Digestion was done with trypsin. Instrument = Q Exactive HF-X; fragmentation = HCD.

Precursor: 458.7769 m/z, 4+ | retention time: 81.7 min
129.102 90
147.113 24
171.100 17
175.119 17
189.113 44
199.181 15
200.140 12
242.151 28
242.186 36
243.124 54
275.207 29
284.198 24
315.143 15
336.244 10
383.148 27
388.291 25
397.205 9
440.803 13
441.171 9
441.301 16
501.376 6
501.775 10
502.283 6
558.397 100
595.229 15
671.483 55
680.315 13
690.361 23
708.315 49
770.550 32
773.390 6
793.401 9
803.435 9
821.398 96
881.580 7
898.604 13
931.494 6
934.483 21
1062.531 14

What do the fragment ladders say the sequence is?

The neutral mass calculated from the precursor m/z 458.7769 and charge 4+ is 1831.078 Da.

y ladder, starting at 19.018 for water plus a proton, read from the C-terminus:
y1 147.113: +128.095 = K
y2 275.207: +128.094 = K
y3 388.291: +113.084 = L/I
y4 501.376: +113.085 = L/I
y5 558.397: +57.021 = G
y6 671.483: +113.086 = L/I
y7 770.550: +99.067 = V
y8 898.604: +128.054 = Q
From the final y ion to the whole peptide (MH+): 933.48 = a gap of unknown composition

From the N-terminus, the b series, with one proton (1.007) as its origin:
b 383.148: +382.141 = a gap of unknown composition
b 595.229: +212.081 = possibly D + P
b 708.315: +113.086 = L/I
b 821.398: +113.083 = L/I
b 934.483: +113.085 = L/I
b 1062.531: +128.048 = Q

These singly charged ions give only part of the sequence: [gap 382.141][gap 212.081]LLLQVLGLLKK. I and L are not distinguished.

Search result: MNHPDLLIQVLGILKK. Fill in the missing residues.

MNH weighs 382.142, for the gap of 382.141.
PD weighs 212.080, for the gap of 212.081.
The whole peptide comes to 1831.075 Da, against 1831.078 measured.

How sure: 99%
What each peak is: y1 = 147.11, y2 = 275.21, y3 = 388.29, y4 = 501.38, y5 = 558.40, y6 = 671.48, y6++ = 336.24, y7 = 770.55, y8 = 898.60, b3 = 383.15, b5 = 595.23, b6 = 708.32, b7 = 821.40, b8 = 934.48, b9 = 1062.53, y1-H2O = 129.10, y8-NH3 = 881.58, a6 = 680.32, a7 = 793.40, internal IQ = 242.15, internal LK = 242.19, internal LGI = 284.20